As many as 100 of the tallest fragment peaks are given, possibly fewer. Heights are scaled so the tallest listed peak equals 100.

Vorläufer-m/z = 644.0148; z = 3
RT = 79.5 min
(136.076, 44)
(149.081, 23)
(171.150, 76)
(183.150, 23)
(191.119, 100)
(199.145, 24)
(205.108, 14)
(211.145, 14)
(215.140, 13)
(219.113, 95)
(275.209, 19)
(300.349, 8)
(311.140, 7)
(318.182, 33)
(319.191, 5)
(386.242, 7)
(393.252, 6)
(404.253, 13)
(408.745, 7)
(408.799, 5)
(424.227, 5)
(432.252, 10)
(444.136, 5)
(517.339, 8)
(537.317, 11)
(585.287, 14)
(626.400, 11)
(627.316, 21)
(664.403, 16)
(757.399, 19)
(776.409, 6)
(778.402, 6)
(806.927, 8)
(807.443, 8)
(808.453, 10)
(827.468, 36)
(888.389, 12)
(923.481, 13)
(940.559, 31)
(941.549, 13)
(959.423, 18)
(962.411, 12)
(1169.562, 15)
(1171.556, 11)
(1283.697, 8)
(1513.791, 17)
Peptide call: AFVVGSSDNLLYFIEKK
Estimated probability: 0.99
Molecular formula: C91H140N20O26 | Monoisotopic mass: 1929.0248 Da | Mass error: -1.1 ppm | Intensity explained: 63% | From protein: Transcription elongation factor s-II, putative (PF3D7_0714500, Q8IBV2) | Stretches of unproven order: A1-F2, G5-L10
Assignments: {"Y immonium": 136.076, "VV-28 internal": 171.150, "a2": 191.119, "VV internal": 199.145, "b2": 219.113, "y2": 275.209, "YF internal": 311.140, "b3": 318.182, "y3-18": 386.242, "y3": 404.253, "LYF internal": 424.227, "y4": 517.339, "y5": 664.403, "y13^2": 757.399, "y14^2": 806.927, "y6": 827.468, "y7": 940.559, "y13": 1513.791}

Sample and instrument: Species sampled: Plasmodium falciparum 3D7. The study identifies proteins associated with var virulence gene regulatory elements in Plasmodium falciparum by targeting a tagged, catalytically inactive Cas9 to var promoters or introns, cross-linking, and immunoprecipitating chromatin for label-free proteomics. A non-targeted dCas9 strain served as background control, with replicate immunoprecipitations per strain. The sample: strain: 3D7. Enzyme used for proteolysis: trypsin. MS2 spectra: HCD, acquired on Q Exactive HF-X.